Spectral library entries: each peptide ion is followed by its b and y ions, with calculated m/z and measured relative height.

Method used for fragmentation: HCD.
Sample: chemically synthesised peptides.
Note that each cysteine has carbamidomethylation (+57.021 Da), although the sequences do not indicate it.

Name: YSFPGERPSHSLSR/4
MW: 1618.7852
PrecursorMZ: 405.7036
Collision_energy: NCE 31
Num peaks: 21
175.119 49 y(1)
231.637 2 y(4)²⁺
251.103 37 b(2)
262.151 35 y(2)
300.167 15 y(5)²⁺
313.842 1 y(8)³⁺
343.683 2 y(6)²⁺
375.235 43 y(3)
375.863 11 y(10)³⁺
392.209 16 y(7)²⁺
408.214 812 y(11)³⁺
457.237 20 y(12)³⁺
462.267 129 y(4)
470.260 42 y(8)²⁺
534.781 45 y(9)²⁺
563.292 461 y(10)²⁺
599.326 9 y(5)
611.818 999 y(11)²⁺
685.352 2 y(12)²⁺
686.358 5 y(6)
783.411 42 y(7)

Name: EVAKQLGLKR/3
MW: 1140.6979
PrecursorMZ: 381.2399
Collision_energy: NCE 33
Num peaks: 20
152.111 7 y(2)²⁺
175.119 469 y(1)
208.653 44 y(3)²⁺
229.118 34 b(2)
237.163 108 y(4)²⁺
293.705 49 y(5)²⁺
303.214 313 y(2)
357.735 52 y(6)²⁺
416.298 217 y(3)
421.782 264 y(7)²⁺
457.301 327 y(8)²⁺
473.319 999 y(4)
484.300 18 b(9)²⁺
506.835 28 y(9)²⁺
556.309 18 b(5)
586.404 520 y(5)
714.462 564 y(6)
726.414 6 b(7)
842.557 29 y(7)
913.594 5 y(8)

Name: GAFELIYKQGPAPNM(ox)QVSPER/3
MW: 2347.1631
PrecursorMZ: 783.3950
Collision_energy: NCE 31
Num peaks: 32
129.066 47 b(2)
175.119 241 y(1)
276.134 427 b(3)
304.162 25 y(2)
401.214 387 y(3)
405.177 452 b(4)
431.708 33 y(7)²⁺
488.246 752 y(4)
488.729 69 y(8)²⁺
518.261 465 b(5)
537.256 999 y(9)²⁺
587.315 337 y(5)
621.301 140 y(11)²⁺
631.345 234 b(6)
649.812 82 y(12)²⁺
713.841 72 y(13)²⁺
715.373 276 y(6)
777.888 263 y(14)²⁺
794.408 83 b(7)
859.420 334 y(15)²⁺
862.409 156 y(7)
915.962 224 y(16)²⁺
972.504 122 y(17)²⁺
976.452 120 y(8)
1050.562 76 b(9)
1073.504 389 y(9)
1107.583 79 b(10)
1144.542 46 y(10)
1241.594 92 y(11)
1275.673 59 b(12)
1298.616 158 y(12)
1426.674 48 y(13)

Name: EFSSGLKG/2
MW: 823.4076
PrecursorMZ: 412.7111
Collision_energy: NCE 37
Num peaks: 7
204.134 999 y(2)
277.118 37 b(2)
317.218 145 y(3)
374.240 285 y(4)
461.272 300 y(5)
548.304 356 y(6)
695.372 41 y(7)

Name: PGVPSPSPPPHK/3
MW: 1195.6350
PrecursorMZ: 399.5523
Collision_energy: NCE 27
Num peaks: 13
147.113 236 y(1)
155.081 198 b(2)
191.116 68 y(3)²⁺
254.150 565 b(3)
284.172 133 y(2)
288.169 362 y(5)²⁺
380.211 117 y(7)²⁺
381.224 237 y(3)
438.235 739 b(5)
478.277 605 y(4)
575.330 999 y(5)
622.320 124 b(7)
662.362 134 y(6)